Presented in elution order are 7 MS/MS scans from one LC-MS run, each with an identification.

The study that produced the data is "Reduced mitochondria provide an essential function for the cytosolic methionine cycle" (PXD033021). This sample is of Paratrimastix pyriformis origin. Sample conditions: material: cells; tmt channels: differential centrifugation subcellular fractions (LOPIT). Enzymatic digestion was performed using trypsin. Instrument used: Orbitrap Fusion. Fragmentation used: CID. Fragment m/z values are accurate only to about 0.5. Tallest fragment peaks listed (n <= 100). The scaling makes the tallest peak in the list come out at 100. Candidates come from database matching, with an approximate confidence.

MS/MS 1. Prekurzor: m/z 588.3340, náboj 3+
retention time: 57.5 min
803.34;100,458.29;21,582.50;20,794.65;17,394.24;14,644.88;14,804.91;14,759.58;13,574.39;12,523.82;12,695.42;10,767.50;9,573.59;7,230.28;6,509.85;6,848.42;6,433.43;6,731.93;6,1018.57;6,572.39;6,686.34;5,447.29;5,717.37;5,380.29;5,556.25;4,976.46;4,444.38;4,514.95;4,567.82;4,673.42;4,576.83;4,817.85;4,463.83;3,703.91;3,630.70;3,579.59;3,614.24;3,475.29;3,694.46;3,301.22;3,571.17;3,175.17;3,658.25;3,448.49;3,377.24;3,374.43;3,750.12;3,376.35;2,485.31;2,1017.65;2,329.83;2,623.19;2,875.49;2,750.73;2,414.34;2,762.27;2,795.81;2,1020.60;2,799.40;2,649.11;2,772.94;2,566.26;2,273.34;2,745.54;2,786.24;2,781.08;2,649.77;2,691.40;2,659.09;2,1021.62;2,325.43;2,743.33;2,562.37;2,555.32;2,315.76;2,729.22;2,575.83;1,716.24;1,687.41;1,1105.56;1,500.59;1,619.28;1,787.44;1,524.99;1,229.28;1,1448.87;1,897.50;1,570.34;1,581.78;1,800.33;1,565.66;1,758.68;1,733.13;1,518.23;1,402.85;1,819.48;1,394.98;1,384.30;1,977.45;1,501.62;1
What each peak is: 175.17 (y1 +R) | 475.29 (y4 +TQA) | 717.37 (y6 +EL) | 848.42 (y7 +M) | 976.46 (y8 +Q) | 731.93 (y10^2+ +K(+229.16)E) | 301.22 (b1 +(+229.16)-A) | 329.83 (b2^2+ +K(+229.16)) | 394.24 (b3^2+ +E) | 523.82 (b5^2+ +QM) | 644.88 (b7^2+ +EL) | 695.42 (b8^2+ +T) | 794.65 (b10^2+ +QA) | 458.29 (b4^2+ or y4-17) | 759.58 (b9^2+ or a3) | 582.50 (prec-18^3+) | 977.45 (y8 iso1)
Top hit: (+229.16)-AK(+229.16)EQMELTQAR
Est. probability: 99%
Not ruled out: none
Calculated monoisotopic mass: 1761.9813 Da
Precursor error: -0.6 ppm
Backbone bonds with an ion: 8 of 10

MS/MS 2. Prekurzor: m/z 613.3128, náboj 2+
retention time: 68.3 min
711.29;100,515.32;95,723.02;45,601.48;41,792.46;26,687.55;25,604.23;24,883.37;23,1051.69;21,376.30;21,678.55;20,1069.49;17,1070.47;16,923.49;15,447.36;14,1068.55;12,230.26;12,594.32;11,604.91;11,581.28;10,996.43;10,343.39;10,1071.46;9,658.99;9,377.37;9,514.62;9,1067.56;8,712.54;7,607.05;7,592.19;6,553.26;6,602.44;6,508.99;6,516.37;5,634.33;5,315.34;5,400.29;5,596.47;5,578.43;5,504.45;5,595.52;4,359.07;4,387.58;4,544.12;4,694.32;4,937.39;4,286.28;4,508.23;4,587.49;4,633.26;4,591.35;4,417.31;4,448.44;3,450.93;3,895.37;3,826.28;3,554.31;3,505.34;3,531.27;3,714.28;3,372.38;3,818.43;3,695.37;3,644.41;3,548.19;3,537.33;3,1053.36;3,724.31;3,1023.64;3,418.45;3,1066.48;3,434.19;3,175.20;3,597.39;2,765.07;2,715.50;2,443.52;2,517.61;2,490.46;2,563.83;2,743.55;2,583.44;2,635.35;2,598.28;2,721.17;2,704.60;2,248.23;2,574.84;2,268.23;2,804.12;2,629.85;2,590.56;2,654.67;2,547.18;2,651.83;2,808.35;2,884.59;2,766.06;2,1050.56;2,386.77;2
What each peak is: 175.20 (y1 +R) | 434.19 (y3 +MQ) | 711.29 (y5 +YN) | 883.37 (y7 +GD) | 343.39 (b1 +(+229.16)-L) | 400.29 (b2 +G) | 515.32 (b3 +D) | 678.55 (b4 +Y) | 792.46 (b5 +N) | 923.49 (b6 +M) | 1051.69 (b7 +Q) | 286.28 (y2-17) | 417.31 (y3-17) | 531.27 (y4-17) | 694.32 (y5-17) | 315.34 (a1) | 372.38 (a2) | 604.23 (prec-18^2+) | 516.37 (b3 iso1)
Top hit: (+229.16)-LGDYNMQR
Est. probability: 99%
Not ruled out: none
Calculated monoisotopic mass: 1224.6124 Da
Precursor error: -1.1 ppm
Backbone bonds with an ion: 7 of 7

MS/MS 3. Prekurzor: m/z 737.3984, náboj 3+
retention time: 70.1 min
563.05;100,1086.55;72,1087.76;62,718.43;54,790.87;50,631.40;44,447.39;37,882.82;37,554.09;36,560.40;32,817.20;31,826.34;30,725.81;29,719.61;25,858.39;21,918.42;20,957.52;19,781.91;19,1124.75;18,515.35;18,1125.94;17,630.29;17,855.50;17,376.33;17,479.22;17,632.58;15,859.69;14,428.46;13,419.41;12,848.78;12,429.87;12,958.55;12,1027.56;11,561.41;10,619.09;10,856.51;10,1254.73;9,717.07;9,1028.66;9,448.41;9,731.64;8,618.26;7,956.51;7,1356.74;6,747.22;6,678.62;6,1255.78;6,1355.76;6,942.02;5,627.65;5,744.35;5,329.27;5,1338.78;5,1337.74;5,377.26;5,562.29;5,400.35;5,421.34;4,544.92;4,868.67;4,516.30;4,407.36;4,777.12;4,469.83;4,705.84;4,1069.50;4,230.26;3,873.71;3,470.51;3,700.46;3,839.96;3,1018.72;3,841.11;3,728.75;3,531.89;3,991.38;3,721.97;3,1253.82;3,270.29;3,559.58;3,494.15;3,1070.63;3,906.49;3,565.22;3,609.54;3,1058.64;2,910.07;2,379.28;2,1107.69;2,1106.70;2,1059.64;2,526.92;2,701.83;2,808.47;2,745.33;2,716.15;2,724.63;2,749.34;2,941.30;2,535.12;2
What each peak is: 376.33 (y1 +K(+229.16)) | 447.39 (y2 +A) | 560.40 (y3 +L) | 631.40 (y4 +A) | 718.43 (y5 +S) | 855.50 (y6 +H) | 428.46 (y6^2+) | 956.51 (y7 +T) | 1027.56 (y8 +A) | 1124.75 (y9 +P) | 563.05 (y9^2+) | 1253.82 (y10 +E) | 848.78 (y14^2+) | 329.27 (b1 +(+229.16)-V) | 400.35 (b2 +A) | 515.35 (b3 +D) | 630.29 (b4 +D) | 744.35 (b5 +N) | 858.39 (b6 +N) | 429.87 (b6^2+) | 957.52 (b7 +V) | 1086.55 (b8 +E) | 1254.73 (b10 +PA) | 1355.76 (b11 +T) | 826.34 (b14^2+ +HSA) | 882.82 (b15^2+ +L) | 918.42 (b16^2+ +A) | 700.46 (y5-18) | 1106.70 (y9-18) | 1107.69 (y9-17) | 1069.50 (b8-17) | 479.22 (b7^2+ or y7^2+) | 619.09 (b10-18^2+ or y10-17^2+) | 790.87 (y13^2+ or b13^2+) | 377.26 (y1 iso1) | 448.41 (y2 iso1) | 516.30 (b3 iso1) | 561.41 (y3 iso1) | 632.58 (y4 iso1) | 719.61 (y5 iso1) | 745.33 (b5 iso1) | 856.51 (y6 iso1) | 958.55 (b7 iso1) | 1028.66 (y8 iso1) | 1070.63 (b8-17 iso1) | 1255.78 (b10 iso1)
Top hit: (+229.16)-VADDNNVEPATHSALAK(+229.16)
Est. probability: 99%
Not ruled out: none
Calculated monoisotopic mass: 2209.1745 Da
Precursor error: -0.5 ppm
Backbone bonds with an ion: 16 of 16

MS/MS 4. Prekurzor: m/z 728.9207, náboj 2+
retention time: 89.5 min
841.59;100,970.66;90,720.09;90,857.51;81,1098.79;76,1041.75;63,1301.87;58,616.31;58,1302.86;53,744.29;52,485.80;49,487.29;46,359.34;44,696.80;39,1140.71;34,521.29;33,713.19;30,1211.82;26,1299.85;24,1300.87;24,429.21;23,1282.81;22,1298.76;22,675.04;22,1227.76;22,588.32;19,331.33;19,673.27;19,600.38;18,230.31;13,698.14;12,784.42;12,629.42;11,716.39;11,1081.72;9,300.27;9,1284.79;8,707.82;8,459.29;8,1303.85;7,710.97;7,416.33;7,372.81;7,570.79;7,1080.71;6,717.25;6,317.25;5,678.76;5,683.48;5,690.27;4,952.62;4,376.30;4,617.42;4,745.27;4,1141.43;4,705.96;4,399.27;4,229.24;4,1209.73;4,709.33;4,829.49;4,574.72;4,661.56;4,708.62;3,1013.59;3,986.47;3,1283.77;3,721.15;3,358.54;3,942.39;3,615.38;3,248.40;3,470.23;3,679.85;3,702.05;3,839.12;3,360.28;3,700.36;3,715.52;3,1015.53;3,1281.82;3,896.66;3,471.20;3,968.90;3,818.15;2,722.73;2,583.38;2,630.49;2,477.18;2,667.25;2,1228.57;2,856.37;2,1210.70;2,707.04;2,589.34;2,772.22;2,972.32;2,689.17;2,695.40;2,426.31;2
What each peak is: 317.25 (y3 +AAR) | 416.33 (y4 +V) | 600.38 (y6 +LA) | 713.19 (y7 +L) | 784.42 (y8 +A) | 841.59 (y9 +G) | 970.66 (y10 +E) | 485.80 (y10^2+) | 1098.79 (y11 +Q) | 359.34 (b1 +(+229.16)-E) | 616.31 (b3 +QE) | 673.27 (b4 +G) | 744.29 (b5 +A) | 857.51 (b6 +L) | 1041.75 (b8 +LA) | 1140.71 (b9 +V) | 1211.82 (b10 +A) | 1282.81 (b11 +A) | 229.24 (y2-17) | 300.27 (y3-17) | 399.27 (y4-17) | 583.38 (y6-17) | 1080.71 (y11-18) | 1081.72 (y11-17) | 331.33 (a1) | 459.29 (a2) | 588.32 (a3) | 716.39 (a5) | 487.29 (y5 or b2) | 720.09 (prec-18^2+) | 360.28 (b1 iso1) | 617.42 (b3 iso1) | 745.27 (b5 iso1) | 1283.77 (b11 iso1)
Top hit: (+229.16)-EQEGALLAVAAR
Est. probability: 99%
Not ruled out: none
Calculated monoisotopic mass: 1455.8248 Da
Precursor error: +1.4 ppm
Backbone bonds with an ion: 10 of 11

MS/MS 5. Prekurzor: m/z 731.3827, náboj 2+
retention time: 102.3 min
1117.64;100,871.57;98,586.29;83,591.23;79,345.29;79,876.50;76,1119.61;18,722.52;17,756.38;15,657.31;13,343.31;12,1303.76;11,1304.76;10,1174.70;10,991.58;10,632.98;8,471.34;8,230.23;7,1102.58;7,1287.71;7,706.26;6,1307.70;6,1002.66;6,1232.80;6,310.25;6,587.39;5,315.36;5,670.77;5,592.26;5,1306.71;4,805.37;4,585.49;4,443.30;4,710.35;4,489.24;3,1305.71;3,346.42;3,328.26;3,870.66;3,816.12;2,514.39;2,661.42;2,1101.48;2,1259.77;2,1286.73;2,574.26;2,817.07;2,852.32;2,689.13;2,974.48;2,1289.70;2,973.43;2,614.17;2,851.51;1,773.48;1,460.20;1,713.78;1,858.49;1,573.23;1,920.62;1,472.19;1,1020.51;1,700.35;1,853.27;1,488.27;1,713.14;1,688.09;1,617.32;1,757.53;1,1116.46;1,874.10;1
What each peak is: 345.29 (y3 +GLR) | 591.23 (y5 +MD) | 706.26 (y6 +D) | 805.37 (y7 +V) | 876.50 (y8 +A) | 991.58 (y9 +D) | 1119.61 (y10 +Q) | 343.31 (b1 +(+229.16)-L) | 471.34 (b2 +Q) | 586.29 (b3 +D) | 657.31 (b4 +A) | 756.38 (b5 +V) | 871.57 (b6 +D) | 1002.66 (b7 +M) | 1117.64 (b8 +D) | 1174.70 (b9 +G) | 1287.71 (b10 +L) | 328.26 (y3-17) | 1101.48 (y10-18) | 1102.58 (y10-17) | 315.36 (a1) | 1259.77 (a10) | 722.52 (prec-18^2+) | 472.19 (b2 iso1) | 587.39 (b3 iso1) | 592.26 (y5 iso1) | 757.53 (b5 iso1)
Top hit: (+229.16)-LQDAVDMDGLR
Est. probability: 99%
Not ruled out: none
Calculated monoisotopic mass: 1460.7496 Da
Precursor error: +0.8 ppm
Backbone bonds with an ion: 10 of 10

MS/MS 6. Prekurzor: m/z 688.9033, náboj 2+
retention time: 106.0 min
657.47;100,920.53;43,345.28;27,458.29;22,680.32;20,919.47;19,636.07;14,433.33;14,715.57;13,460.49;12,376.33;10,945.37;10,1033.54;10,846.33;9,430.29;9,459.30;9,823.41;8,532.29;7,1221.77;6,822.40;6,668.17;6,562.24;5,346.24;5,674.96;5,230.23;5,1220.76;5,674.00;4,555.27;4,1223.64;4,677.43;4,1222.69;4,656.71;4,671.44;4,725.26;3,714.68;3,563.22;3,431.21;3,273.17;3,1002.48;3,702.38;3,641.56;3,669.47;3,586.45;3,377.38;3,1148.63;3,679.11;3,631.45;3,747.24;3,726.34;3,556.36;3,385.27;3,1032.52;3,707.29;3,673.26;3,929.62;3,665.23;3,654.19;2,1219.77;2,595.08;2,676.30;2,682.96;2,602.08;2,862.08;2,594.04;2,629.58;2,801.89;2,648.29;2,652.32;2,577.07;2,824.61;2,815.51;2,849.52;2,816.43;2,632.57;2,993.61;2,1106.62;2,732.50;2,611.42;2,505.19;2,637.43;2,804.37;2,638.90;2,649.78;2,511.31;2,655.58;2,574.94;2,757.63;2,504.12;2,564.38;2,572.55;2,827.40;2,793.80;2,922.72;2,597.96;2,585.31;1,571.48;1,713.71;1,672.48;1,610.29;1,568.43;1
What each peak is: 376.33 (y1 +K(+229.16)) | 562.24 (y2 +W) | 725.26 (y3 +Y) | 822.40 (y4 +P) | 919.47 (y5 +P) | 460.49 (y5^2+) | 1032.52 (y6 +L) | 345.28 (b1 +(+229.16)-D) | 458.29 (b2 +L) | 555.27 (b3 +P) | 652.32 (b4 +P) | 815.51 (b5 +Y) | 430.29 (a2) | 377.38 (y1 iso1) | 459.30 (b2 iso1)
Top hit: (+229.16)-DLPPYWK(+229.16)
Est. probability: 99%
Not ruled out: none
Calculated monoisotopic mass: 1375.7906 Da
Precursor error: +1.1 ppm
Backbone bonds with an ion: 6 of 6

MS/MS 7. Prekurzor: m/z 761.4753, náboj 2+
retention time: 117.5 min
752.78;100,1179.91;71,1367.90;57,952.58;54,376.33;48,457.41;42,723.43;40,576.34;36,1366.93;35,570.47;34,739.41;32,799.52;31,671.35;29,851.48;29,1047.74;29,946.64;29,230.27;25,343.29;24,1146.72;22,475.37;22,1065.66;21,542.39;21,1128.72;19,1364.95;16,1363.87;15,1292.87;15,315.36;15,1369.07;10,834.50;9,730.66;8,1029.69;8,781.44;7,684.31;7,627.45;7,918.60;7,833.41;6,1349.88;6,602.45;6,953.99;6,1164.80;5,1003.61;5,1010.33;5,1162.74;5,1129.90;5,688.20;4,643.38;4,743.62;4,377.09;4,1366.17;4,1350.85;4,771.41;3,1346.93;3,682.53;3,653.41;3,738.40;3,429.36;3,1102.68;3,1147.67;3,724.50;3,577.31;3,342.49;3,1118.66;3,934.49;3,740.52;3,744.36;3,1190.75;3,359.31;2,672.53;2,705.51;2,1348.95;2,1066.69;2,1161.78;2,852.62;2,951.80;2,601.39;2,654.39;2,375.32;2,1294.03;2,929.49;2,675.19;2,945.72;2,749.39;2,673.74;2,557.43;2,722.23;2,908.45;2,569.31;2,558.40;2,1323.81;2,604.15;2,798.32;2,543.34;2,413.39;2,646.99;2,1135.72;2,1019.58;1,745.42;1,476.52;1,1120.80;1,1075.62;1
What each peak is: 376.33 (y1 +K(+229.16)) | 475.37 (y2 +V) | 576.34 (y3 +T) | 723.43 (y4 +F) | 851.48 (y5 +Q) | 952.58 (y6 +T) | 1065.66 (y7 +L) | 1179.91 (y8 +N) | 343.29 (b1 +(+229.16)-I) | 457.41 (b2 +N) | 570.47 (b3 +L) | 671.35 (b4 +T) | 799.52 (b5 +Q) | 946.64 (b6 +F) | 1146.72 (b8 +TV) | 359.31 (y1-17) | 705.51 (y4-18) | 833.41 (y5-18) | 834.50 (y5-17) | 934.49 (y6-18) | 1161.78 (y8-18) | 1162.74 (y8-17) | 653.41 (b4-18) | 781.44 (b5-18) | 1029.69 (b7-18) | 1128.72 (b8-18) | 315.36 (a1) | 429.36 (a2) | 542.39 (a3) | 918.60 (a6) | 1047.74 (b7 or y7-18) | 752.78 (prec-18^2+) | 476.52 (y2 iso1) | 577.31 (y3 iso1) | 672.53 (b4 iso1) | 724.50 (y4 iso1) | 852.62 (y5 iso1) | 1066.69 (y7 iso1) | 1129.90 (b8-18 iso1) | 1147.67 (b8 iso1)
Top hit: (+229.16)-INLTQFTVK(+229.16)
Est. probability: 99%
Not ruled out: none
Calculated monoisotopic mass: 1520.9332 Da
Precursor error: +1.9 ppm
Backbone bonds with an ion: 8 of 8